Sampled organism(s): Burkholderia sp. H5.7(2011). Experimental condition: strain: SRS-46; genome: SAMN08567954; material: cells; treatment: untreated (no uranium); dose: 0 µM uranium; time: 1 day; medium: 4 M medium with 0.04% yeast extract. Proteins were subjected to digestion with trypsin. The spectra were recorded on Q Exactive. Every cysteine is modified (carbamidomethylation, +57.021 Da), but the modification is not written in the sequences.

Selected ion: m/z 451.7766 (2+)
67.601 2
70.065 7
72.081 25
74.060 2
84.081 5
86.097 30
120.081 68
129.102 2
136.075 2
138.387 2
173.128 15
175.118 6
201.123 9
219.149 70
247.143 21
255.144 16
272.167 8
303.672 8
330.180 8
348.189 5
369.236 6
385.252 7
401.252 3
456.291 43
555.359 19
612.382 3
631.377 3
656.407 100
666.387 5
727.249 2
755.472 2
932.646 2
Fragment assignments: 70.065 (imm(P)), 72.081 (imm(V)), 74.060 (imm(T)), 86.097 (imm(L/I)), 120.081 (imm(F)), 173.128 (internal VT-CO), 175.118 (y(1)+), 201.123 (internal VT), 219.149 (a(2)+), 247.143 (b(2)+), 255.144 (y(2)-NH3+), 272.167 (y(2)+), 330.180 (b(3)-H2O+), 348.189 (b(3)+), 369.236 (y(7)-H2O++), 385.252 (y(3)+), 456.291 (y(4)+), 555.359 (y(5)+), 631.377 (b(6)+), 656.407 (y(6)+), 755.472 (y(7)+)
Likeliest peptide: FVTVALPR [high]
Mods: none
Formula: C43H71N11O10
Calculated mass: 901.5385 Da
Bond coverage: 7 of 7
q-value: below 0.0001
Precursor neutral mass: 901.539 Da
Order not shown by the fragments: none